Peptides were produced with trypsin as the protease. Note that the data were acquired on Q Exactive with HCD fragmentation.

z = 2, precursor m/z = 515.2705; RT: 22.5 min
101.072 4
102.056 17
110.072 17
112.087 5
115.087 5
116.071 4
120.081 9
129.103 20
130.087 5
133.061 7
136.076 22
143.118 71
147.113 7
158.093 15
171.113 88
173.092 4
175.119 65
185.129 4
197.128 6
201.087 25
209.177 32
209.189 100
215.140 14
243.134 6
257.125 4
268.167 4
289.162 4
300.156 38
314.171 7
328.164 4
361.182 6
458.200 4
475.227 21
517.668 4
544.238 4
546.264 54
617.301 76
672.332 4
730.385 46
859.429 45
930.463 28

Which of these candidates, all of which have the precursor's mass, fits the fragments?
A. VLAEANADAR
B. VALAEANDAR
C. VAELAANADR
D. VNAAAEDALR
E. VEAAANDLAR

Option C, VAELAANADR. Matched b and y ions by option: 5 for A, 7 for B, 10 for C, 2 for D and 4 for E.

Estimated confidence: 0.99
Ions assigned: 175.119: y1; 361.182: y3; 475.227: y4; 546.264: y5; 617.301: y6; 730.385: y7; 859.429: y8; 930.463: y9; 171.113: b2; 300.156: b3; 158.093: y1-NH3; 458.200: y4-NH3; 143.118: a2; 173.092: int AE-CO; 185.129: int LA; 201.087: int AE; 215.140: int EL-CO; 243.134: int EL; 257.125: int AAN; 314.171: int AEL; 328.164: int AANA; 102.056: imm(E); 112.087: imm(R-NH3)